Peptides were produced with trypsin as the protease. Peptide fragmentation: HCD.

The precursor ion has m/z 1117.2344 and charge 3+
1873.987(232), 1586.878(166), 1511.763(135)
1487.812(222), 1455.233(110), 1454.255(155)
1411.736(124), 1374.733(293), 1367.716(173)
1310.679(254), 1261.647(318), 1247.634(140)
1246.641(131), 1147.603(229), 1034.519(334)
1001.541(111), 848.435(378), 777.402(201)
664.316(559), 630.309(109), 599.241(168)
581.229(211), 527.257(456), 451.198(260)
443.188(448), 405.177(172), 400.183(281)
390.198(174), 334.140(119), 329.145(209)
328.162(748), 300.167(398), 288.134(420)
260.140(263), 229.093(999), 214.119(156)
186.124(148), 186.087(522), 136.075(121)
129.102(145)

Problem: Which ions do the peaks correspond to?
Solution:
* 390.198 = y(3)
* 527.257 = y(4)
* 664.316 = y(5)
* 777.402 = y(6)
* 848.435 = y(7)
* 1034.519 = y(8)
* 1147.603 = y(9)
* 1261.647 = y(10)
* 1374.733 = y(11)
* 1487.812 = y(12)
* 1586.878 = y(13)
* 1873.987 = y(16)
* 1001.541 = y(17)++
* 1310.679 = y(23)++
* 1454.255 = y(26)++
* 1511.763 = y(27)++
* 229.093 = b(2)
* 328.162 = b(3)
* 443.188 = b(4)
* 129.102 = y(1)-H2O
* 599.241 = b(6)-H2O
* 300.167 = a(3)
* 186.124 = internal KG
* 214.119 = internal NV
* 329.145 = internal NVD
* 334.140 = internal GEF
* 405.177 = internal GEFA

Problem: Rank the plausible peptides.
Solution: (carb)-ANVDSSIGEFAVDKGTEVIINLWALHHNEK
Confidence: near certain, 99%

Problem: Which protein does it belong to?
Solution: Steroid 17-alpha-hydroxylase/17,20 lyase (CYP17A1, P05093), residues 375 to 404.

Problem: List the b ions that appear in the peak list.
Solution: b2, b3 and b4.

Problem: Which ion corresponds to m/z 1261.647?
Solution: The signal at m/z 1261.647 corresponds to y(10), namely the last 10 residues (NLWALHHNEK), charge 1+.